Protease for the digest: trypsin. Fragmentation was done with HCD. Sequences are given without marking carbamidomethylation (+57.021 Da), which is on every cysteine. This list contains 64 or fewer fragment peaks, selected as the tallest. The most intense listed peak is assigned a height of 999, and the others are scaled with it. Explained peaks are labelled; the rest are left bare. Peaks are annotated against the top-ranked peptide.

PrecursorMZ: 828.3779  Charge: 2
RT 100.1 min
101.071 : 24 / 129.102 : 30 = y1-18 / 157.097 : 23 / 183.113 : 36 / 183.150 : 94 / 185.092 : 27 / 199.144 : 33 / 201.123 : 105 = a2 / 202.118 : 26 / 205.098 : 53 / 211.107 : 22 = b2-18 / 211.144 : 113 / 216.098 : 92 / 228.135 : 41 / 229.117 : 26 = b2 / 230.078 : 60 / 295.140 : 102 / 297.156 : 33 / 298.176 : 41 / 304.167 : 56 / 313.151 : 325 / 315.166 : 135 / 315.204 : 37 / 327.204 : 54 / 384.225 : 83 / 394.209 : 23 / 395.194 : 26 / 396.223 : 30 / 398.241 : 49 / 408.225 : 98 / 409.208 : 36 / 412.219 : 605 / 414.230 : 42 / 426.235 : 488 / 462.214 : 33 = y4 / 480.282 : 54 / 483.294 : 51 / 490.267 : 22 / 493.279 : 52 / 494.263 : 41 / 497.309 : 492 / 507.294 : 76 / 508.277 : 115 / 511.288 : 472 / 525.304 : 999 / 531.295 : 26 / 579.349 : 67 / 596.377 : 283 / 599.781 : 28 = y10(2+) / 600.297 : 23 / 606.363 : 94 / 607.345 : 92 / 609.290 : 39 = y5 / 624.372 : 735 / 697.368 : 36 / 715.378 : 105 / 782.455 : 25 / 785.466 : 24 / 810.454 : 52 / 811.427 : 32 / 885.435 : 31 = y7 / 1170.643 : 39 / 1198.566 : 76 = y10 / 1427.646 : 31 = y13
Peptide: EVGGDPTDYLFAEDK
Reliability: high, 90%
Modifications: none
Elemental formula: C73H106N16O28
Calculated mass: 1654.7362 Da
Precursor mass error: +3.0 ppm
Matched intensity: 6%
Backbone bonds with an ion: 5 of 14
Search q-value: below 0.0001